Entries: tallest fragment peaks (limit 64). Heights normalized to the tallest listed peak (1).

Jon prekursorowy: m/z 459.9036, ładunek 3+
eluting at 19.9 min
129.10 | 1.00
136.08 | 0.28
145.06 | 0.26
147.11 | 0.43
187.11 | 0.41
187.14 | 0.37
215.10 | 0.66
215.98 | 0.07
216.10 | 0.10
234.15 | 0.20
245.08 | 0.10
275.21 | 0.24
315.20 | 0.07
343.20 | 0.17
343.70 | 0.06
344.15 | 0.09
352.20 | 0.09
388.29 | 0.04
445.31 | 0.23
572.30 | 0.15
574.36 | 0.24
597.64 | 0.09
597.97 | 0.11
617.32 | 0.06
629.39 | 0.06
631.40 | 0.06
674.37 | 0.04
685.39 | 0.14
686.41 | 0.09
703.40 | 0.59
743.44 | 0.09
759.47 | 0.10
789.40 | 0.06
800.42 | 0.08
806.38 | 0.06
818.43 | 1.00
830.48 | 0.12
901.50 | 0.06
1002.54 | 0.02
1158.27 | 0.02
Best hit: SGGSSTASGGPGSLKK
Match confidence: very strong
Mods: none
Monoisotopic mass: 1376.6896 Da
Matched intensity: 31%
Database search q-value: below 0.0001
Protein's organism: Mus musculus
Precursor neutral mass: 1376.689 Da
Residues whose order the peaks leave open: S1-G2, G3-S5, P11-S13
Interpreted peaks:
129.10 | 1.00 (y1-H2O)
136.08 | 0.28 (?)
145.06 | 0.26 (b2)
147.11 | 0.43 (y1)
187.11 | 0.41 (?)
187.14 | 0.37 (?)
215.10 | 0.66 (?)
215.98 | 0.07 (?)
216.10 | 0.10 (?)
234.15 | 0.20 (?)
245.08 | 0.10 (?)
275.21 | 0.24 (y2)
315.20 | 0.07 (y6^2)
343.20 | 0.17 (?)
343.70 | 0.06 (?)
344.15 | 0.09 (?)
352.20 | 0.09 (?)
388.29 | 0.04 (y3)
445.31 | 0.23 (?)
572.30 | 0.15 (?)
574.36 | 0.24 (?)
597.64 | 0.09 (?)
597.97 | 0.11 (?)
617.32 | 0.06 (y14^2)
629.39 | 0.06 (y6)
631.40 | 0.06 (?)
674.37 | 0.04 (?)
685.39 | 0.14 (?)
686.41 | 0.09 (y7)
703.40 | 0.59 (?)
743.44 | 0.09 (y8)
759.47 | 0.10 (?)
789.40 | 0.06 (?)
800.42 | 0.08 (?)
806.38 | 0.06 (?)
818.43 | 1.00 (?)
830.48 | 0.12 (y9)
901.50 | 0.06 (y10)
1002.54 | 0.02 (y11)
1158.27 | 0.02 (?)

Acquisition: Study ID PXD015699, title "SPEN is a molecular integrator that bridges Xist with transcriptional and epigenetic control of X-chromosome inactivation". Source species: Mus musculus. Nuclear extracts from 50 million cells, sonication and Benzonase digestion, overnight GFP-trap magnetic agarose immunoprecipitation, five washes. Experimental condition: material: nuclear extract; extract: GFP-trap immunoprecipitate. The protease here was trypsin. Spectra were acquired by HCD fragmentation; the instrument was Q Exactive HF-X.